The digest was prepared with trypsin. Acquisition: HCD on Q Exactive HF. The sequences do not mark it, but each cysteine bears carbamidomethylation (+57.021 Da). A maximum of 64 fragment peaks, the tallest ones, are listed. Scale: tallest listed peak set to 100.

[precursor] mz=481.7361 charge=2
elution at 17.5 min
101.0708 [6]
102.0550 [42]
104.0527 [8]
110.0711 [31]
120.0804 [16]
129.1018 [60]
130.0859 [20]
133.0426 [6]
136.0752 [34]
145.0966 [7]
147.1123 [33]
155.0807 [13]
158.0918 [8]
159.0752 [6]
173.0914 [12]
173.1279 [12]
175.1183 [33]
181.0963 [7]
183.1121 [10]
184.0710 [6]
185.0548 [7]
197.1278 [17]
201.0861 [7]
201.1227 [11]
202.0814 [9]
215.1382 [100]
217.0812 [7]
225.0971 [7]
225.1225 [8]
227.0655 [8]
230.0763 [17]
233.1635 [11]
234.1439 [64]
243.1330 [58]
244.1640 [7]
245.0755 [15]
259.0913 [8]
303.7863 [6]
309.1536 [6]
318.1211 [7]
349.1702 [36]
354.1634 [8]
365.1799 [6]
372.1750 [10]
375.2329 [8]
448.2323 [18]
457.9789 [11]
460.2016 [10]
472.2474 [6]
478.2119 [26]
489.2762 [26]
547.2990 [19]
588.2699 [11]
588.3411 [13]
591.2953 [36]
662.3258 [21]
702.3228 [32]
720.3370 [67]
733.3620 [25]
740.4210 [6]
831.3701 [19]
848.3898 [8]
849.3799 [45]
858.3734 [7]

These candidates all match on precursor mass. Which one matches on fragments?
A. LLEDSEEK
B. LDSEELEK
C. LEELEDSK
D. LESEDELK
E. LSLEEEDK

LEELEDSK (C). Looking at matched b and y ions, we get 2 for A, 2 for B, 9 for C, 4 for D and 3 for E.

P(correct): 0.99
Annotated peaks:
* 147.1123 = y(1)
* 234.1439 = y(2)
* 349.1702 = y(3)
* 478.2119 = y(4)
* 591.2953 = y(5)
* 720.3370 = y(6)
* 849.3799 = y(7)
* 243.1330 = b(2)
* 372.1750 = b(3)
* 129.1018 = y(1)-18
* 130.0859 = y(1)-17
* 460.2016 = y(4)-18
* 702.3228 = y(6)-18
* 831.3701 = y(7)-18
* 225.1225 = b(2)-18
* 354.1634 = b(3)-18
* 215.1382 = a(2)
* 217.0812 = int. ED-28
* 227.0655 = int. ED-18
* 245.0755 = int. ED
* 259.0913 = int. EE
* 102.0550 = imm(E)